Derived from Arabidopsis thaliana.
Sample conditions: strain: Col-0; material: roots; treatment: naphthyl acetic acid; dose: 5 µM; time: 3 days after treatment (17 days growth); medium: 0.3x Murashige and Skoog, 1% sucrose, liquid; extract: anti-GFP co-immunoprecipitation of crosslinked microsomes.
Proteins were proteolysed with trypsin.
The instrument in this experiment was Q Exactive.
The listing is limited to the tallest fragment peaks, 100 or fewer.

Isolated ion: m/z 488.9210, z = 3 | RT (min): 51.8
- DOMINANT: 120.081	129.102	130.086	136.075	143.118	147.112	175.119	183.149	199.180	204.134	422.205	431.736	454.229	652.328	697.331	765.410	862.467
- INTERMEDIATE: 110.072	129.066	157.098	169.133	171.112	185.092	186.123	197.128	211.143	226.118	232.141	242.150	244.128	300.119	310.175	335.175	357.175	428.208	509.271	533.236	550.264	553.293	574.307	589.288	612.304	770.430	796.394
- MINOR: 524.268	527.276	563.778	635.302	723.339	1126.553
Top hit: GAIPSDKVFQSMGK, probability 0.99
Mods: none | Elemental formula: C64H105N17O20S | Intensity explained: 47% | Bond coverage: 10 of 13 | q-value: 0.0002 | Order not fixed by the main ion series: G1-A2, S5-K7
Peak labels: imm F 120.081, b2 129.066, y1-H2O 129.102, y1-NH3 130.086, y1 147.112, y2-H2O 186.123, y2 204.134, b3 242.150, PSD internal 300.119, y3 335.175, y4 422.205, y5-NH3 533.236, y5 550.264, y10++ 563.778, y11++ 612.304, b7-NH3 652.328, y6 697.331, y7 796.394, y10 1126.553